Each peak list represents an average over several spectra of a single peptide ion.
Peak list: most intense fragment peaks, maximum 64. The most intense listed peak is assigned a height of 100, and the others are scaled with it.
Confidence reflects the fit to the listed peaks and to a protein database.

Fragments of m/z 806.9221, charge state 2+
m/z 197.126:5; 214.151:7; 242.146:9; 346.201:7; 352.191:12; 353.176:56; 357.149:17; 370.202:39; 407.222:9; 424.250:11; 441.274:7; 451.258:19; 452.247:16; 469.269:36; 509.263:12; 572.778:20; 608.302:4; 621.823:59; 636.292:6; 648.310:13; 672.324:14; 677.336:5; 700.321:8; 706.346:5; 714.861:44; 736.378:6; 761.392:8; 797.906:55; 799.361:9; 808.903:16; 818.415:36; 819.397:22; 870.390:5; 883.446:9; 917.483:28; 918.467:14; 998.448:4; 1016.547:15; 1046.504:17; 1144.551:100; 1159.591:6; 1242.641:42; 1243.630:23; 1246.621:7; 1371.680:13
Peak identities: y9 1144.551, b3-NH3 353.176, parent-H2O^2 797.906, b3 370.202, b4 469.269, y10 1243.630, y6 819.397, y9^2 572.778, b4-H2O 451.258, b4-NH3 452.247, y5 672.324, y7 918.467, y11 1371.680, b3-H2O 352.191, y4 509.263, b2 242.146, int(PEVFYY) 799.361, y3 346.201, a4 441.274, a2 214.151, int(PEVFY) 636.292, int(VP) 197.126
Interpretation: QIQVPEVFYYAQK, probability 99%
PTMs: none; Share of listed intensity explained: 57%; Stretches of unproven order: Q1-I2, P5-E6, A11-K13

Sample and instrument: This sample is of Zea mays origin. Fragmented using CID.